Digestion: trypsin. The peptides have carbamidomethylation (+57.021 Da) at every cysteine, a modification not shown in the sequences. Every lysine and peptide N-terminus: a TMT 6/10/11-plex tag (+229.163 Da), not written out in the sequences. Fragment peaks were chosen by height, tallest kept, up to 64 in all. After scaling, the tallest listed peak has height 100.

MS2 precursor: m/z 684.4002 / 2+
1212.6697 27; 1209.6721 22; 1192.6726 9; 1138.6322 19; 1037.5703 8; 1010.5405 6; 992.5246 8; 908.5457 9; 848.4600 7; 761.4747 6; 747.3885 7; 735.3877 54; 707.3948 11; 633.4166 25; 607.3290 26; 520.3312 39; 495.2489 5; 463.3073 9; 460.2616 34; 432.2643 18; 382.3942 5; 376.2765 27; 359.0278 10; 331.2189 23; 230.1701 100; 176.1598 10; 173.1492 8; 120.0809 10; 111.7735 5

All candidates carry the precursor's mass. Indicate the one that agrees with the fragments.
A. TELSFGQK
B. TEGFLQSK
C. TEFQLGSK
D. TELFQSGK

Option: C; peptide: TEFQLGSK. Matched fragment ions of the b and y series: 6 for A, 7 for B, 11 for C and 8 for D.

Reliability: firm
Assignments: 120.0809 is Imm-F, 230.1701 is cleaved tag, 331.2189 is b1, 376.2765 is y1, 432.2643 is a2, 460.2616 is b2, 463.3073 is y2, 520.3312 is y3, 607.3290 is b3, 633.4166 is y4, 707.3948 is a4, 735.3877 is b4, 761.4747 is y5, 908.5457 is y6, 992.5246 is b7